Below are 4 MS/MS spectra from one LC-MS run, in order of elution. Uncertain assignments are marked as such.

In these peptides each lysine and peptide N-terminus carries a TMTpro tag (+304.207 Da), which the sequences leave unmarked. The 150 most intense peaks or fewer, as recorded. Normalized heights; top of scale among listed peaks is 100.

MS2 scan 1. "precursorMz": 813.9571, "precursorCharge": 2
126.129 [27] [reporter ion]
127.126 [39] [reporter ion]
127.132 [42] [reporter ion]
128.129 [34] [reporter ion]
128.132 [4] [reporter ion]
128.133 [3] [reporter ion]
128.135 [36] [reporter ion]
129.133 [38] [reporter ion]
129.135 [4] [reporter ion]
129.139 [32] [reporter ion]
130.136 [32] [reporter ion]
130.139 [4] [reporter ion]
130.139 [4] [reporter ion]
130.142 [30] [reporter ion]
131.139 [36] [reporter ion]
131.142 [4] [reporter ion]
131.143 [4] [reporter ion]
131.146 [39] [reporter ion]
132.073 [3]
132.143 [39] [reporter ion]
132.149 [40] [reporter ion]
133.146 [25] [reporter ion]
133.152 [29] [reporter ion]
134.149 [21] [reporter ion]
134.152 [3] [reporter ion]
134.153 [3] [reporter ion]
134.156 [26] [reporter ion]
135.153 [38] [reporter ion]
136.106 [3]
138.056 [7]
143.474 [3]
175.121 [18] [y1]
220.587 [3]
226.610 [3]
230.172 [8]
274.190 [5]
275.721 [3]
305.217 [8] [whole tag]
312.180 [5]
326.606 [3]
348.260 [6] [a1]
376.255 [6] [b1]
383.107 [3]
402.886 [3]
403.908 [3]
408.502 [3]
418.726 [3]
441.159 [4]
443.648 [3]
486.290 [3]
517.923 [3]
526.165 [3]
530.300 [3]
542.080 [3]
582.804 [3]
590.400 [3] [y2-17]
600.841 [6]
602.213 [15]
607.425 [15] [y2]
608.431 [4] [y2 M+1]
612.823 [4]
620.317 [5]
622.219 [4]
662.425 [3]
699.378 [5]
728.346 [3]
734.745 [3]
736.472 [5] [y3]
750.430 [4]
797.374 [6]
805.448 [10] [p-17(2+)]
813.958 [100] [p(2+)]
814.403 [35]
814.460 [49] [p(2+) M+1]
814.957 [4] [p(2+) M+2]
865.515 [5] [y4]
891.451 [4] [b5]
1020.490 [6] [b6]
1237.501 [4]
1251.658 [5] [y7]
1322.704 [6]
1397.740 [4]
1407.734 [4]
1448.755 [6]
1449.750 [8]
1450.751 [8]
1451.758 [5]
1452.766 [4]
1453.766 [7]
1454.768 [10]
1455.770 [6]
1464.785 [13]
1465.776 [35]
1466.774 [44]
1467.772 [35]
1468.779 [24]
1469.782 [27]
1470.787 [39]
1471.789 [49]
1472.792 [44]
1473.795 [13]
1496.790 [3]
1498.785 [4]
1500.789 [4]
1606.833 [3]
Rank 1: AQEEEEKR - medium
Observed mass: 1625.900 Da

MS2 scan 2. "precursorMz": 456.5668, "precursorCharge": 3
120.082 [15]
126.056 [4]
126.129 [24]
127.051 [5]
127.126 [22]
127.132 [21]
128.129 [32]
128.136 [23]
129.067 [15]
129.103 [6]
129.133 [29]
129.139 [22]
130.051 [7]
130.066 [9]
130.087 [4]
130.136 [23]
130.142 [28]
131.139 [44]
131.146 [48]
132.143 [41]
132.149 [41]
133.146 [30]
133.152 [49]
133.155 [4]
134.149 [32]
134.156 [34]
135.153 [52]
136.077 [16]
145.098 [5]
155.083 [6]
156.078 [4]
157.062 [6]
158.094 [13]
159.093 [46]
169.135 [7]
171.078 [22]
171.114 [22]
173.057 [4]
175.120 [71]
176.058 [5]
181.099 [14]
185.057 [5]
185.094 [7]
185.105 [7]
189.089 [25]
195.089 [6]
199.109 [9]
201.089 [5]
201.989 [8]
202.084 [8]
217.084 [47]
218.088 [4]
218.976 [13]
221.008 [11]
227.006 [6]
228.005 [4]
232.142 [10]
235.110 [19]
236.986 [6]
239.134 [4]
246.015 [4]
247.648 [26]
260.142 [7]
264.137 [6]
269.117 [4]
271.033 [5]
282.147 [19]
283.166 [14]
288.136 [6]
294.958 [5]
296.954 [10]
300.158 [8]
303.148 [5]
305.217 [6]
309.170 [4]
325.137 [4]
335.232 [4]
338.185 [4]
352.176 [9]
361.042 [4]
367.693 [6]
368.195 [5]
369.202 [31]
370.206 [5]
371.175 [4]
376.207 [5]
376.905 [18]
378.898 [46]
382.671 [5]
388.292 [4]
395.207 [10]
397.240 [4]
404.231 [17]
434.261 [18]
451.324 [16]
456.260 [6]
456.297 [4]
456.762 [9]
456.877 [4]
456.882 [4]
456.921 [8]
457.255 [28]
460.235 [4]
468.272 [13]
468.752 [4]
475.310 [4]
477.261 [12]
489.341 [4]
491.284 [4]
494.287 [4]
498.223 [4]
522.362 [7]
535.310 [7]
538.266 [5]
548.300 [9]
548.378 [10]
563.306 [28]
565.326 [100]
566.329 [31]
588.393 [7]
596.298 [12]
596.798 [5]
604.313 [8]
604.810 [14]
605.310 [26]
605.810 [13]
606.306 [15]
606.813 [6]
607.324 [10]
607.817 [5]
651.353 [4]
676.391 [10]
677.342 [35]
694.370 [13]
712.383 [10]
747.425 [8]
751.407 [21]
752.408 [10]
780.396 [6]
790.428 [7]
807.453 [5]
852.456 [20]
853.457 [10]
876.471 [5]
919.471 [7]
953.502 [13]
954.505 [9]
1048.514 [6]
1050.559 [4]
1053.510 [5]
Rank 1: none found
Observed mass: 1366.679 Da

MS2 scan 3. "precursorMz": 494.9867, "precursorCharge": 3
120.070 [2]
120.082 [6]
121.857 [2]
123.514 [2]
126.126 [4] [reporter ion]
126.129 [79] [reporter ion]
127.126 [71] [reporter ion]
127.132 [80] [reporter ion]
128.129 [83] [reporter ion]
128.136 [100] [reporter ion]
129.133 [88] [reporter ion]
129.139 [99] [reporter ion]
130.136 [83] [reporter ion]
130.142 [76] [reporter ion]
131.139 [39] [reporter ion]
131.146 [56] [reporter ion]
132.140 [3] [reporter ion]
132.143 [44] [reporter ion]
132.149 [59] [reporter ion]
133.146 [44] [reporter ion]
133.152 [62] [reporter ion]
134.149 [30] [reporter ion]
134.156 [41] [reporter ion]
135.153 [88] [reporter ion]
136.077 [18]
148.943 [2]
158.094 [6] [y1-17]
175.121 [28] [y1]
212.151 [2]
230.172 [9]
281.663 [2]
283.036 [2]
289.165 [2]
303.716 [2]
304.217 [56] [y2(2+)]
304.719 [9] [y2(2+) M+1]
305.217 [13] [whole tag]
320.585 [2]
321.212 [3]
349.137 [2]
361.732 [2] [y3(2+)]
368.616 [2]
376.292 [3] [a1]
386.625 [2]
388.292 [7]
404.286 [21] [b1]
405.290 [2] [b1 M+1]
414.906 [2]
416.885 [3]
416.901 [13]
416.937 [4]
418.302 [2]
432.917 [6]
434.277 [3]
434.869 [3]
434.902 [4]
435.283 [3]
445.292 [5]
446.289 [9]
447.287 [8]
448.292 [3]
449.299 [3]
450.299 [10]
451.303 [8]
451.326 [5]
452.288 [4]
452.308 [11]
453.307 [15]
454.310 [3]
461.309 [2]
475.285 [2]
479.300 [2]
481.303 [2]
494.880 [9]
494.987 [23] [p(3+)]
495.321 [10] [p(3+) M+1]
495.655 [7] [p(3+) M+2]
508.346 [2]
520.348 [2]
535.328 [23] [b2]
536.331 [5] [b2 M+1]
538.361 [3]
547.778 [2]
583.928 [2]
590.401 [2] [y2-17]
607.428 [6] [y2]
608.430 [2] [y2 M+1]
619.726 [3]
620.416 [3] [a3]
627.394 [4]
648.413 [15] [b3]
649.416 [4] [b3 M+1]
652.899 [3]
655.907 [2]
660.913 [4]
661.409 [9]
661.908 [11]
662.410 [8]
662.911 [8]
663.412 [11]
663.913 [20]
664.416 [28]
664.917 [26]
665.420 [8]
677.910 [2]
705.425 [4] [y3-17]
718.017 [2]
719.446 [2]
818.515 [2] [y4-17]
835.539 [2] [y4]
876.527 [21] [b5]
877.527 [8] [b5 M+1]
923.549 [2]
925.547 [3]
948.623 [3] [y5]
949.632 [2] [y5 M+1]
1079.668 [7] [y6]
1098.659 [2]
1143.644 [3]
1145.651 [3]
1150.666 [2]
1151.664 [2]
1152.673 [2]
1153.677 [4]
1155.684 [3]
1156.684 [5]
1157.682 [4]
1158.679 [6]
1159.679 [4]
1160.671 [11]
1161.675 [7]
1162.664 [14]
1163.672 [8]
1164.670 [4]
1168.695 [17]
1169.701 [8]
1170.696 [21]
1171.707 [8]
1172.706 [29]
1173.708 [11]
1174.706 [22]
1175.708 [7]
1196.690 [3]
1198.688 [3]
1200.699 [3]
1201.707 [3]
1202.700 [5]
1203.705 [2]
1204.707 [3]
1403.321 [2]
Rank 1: VMIIDKR - high
Theoretical neutral mass: 1481.9249 Da
Precursor mass error: +9.0 ppm
Explained intensity: 71%
Backbone bonds with an ion: 6 of 6
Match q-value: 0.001
Protein: N-acetylglucosaminyl-phosphatidylinositol de-N-acetylase (Pigl, Q5SX19)
Position in protein: 106-112
Organism: Mus musculus
Observed mass: 1481.938 Da
Residues whose order the peaks leave open: none

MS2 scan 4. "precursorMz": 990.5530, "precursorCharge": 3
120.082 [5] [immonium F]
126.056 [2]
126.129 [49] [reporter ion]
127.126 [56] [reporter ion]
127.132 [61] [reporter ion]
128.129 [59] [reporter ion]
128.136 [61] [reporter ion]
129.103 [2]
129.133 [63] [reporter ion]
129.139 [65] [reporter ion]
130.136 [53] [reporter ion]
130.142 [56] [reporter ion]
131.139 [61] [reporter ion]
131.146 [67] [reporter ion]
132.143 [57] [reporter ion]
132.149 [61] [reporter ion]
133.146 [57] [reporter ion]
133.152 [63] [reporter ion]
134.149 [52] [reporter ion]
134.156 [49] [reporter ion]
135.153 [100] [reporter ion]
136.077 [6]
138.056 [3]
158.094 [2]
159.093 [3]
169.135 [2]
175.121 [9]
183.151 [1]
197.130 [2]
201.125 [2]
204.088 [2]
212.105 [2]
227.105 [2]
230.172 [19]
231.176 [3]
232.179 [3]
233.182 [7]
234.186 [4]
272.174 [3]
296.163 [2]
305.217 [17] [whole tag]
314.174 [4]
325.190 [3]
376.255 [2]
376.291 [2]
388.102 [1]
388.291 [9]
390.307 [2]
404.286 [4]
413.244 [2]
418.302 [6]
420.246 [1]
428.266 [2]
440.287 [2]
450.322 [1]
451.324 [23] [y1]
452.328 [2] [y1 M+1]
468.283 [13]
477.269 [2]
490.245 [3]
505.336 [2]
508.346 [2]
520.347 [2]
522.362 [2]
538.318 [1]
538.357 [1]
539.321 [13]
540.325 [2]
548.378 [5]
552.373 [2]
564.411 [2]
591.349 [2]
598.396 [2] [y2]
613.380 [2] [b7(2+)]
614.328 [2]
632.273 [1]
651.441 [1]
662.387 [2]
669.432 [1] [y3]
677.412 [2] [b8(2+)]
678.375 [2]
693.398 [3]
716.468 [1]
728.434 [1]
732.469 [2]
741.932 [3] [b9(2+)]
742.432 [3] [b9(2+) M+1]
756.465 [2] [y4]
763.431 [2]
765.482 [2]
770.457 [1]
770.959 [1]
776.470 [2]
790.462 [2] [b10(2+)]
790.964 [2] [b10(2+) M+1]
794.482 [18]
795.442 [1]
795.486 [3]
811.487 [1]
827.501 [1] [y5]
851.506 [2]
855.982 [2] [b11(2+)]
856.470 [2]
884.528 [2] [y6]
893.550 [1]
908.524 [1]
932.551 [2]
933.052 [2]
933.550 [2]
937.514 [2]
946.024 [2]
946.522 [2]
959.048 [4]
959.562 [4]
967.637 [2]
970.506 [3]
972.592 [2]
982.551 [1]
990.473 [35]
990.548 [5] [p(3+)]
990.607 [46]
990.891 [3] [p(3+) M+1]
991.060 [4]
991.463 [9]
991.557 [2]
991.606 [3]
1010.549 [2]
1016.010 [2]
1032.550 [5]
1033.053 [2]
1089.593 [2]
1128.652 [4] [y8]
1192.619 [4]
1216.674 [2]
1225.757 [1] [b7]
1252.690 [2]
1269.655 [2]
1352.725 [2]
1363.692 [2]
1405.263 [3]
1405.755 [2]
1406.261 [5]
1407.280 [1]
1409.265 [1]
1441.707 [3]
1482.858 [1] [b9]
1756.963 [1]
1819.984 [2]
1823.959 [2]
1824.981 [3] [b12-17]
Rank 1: SKSGSGLQEPMMPFGASAFK - high
Theoretical neutral mass: 2968.5972 Da
Precursor mass error: +13.4 ppm
Explained intensity: 75%
Backbone bonds with an ion: 12 of 19
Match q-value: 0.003
Protein: Serine/threonine-protein kinase PAK 5 (Pak5, Q8C015)
Position in protein: 286-305
Organism: Mus musculus
Observed mass: 2968.637 Da
Residues whose order the peaks leave open: S1-L7, P13-F14

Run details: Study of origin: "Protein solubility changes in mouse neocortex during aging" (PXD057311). Origin (species): Mus musculus. Conditions of this sample: run type: fraction series; material: neocortex; fraction: basic pH fraction 30. Proteins were subjected to digestion with trypsin. The instrument in this experiment was Orbitrap Exploris 480; ions were fragmented by HCD.